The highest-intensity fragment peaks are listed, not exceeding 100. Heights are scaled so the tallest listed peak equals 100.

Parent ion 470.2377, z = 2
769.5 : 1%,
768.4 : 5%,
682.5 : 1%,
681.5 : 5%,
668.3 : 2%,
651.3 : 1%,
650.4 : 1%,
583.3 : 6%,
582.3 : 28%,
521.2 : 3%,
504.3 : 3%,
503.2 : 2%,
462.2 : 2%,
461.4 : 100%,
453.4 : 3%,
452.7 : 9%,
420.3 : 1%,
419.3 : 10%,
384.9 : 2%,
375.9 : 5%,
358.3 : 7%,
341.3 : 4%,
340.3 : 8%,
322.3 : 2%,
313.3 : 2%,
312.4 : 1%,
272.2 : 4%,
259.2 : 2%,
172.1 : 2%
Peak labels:
y2 +PR	272.2
y3 +F	419.3
y4 +Y	582.3
y5 +V	681.5
y6 +S	768.4
y6 2+	384.9
b2 +GN	172.1
b3 +S	259.2
b4 +V	358.3
b5 +Y	521.2
b6 +F	668.3
b4-H2O	340.3
b5-H2O	503.2
b5-NH3	504.3
precursor-H2O 2+	461.4
y3 iso1	420.3
y4 iso1	583.3
y5 iso1	682.5
y6 iso1	769.5
Putative peptide: GNSVYFPR (confident)
Calculated mass: 938.4610 Da
Intensity explained: 86%
Bonds covered: 5 of 7
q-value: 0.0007
Neutral mass: 938.461 Da
Order not fixed by the main ion series: G1-N2, P7-R8

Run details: Species listed for the study: Bathymodiolus thermophilus and Bathymodiolus azoricus. Recorded for this sample: material: gill tissue. Enzyme used for proteolysis: trypsin. Fragment tolerance: 0.5 m/z.